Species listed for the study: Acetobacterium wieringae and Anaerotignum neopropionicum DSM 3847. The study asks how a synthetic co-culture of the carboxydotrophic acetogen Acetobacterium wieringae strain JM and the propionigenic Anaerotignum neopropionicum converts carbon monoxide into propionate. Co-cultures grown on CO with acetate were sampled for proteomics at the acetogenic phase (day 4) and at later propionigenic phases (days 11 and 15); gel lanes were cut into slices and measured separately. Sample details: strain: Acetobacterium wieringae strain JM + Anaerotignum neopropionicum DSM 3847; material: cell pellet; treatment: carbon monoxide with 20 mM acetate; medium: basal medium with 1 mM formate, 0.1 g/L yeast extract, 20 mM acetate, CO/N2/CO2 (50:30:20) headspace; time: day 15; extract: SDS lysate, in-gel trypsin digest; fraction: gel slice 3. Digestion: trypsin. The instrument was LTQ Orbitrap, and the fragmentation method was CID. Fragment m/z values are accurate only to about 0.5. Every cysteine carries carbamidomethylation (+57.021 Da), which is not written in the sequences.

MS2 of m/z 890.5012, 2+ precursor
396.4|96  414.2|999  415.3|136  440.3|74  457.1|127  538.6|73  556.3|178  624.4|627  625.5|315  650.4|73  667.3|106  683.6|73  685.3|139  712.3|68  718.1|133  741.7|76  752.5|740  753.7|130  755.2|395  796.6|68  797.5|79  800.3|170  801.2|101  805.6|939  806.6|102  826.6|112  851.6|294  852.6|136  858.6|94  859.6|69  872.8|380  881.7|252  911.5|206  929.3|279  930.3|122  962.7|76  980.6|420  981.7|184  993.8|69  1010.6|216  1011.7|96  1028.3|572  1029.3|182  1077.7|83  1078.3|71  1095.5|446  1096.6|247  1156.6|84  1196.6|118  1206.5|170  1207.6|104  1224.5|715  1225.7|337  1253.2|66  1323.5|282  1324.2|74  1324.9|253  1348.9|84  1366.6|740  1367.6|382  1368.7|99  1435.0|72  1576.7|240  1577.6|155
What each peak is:
y4	414.2
y6	624.4
y7	752.5
y8	851.6
y9	980.6
y10	1095.5
y11	1224.5
y12	1323.5
y14²⁺	755.2
y15²⁺	805.6
b5	457.1
b6	556.3
b7	685.3
b8	800.3
b9	929.3
b10	1028.3
b11	1156.6
b13	1366.6
b15	1576.7
y9-H2O	962.7
y10-NH3	1078.3
y11-H2O	1206.5
y15-H2O²⁺	796.6
b5-NH3	440.3
b7-H2O	667.3
y4+i	415.3
y6+i	625.5
y7+i	753.7
b8+i	801.2
y8+i	852.6
b9+i	930.3
y9+i	981.7
b10+i	1029.3
y10+i	1096.6
y11-H2O+i	1207.6
b13+i	1367.6
b15+i	1577.6
Candidate: AVTGQVEDEVKPIPLGK, 99%
Calculated monoisotopic mass: 1778.9778 Da
Error: +5.6 ppm
Cleavages seen: 11 of 16
Observed mass: 1778.988 Da
Specificity: one end was not made by the enzyme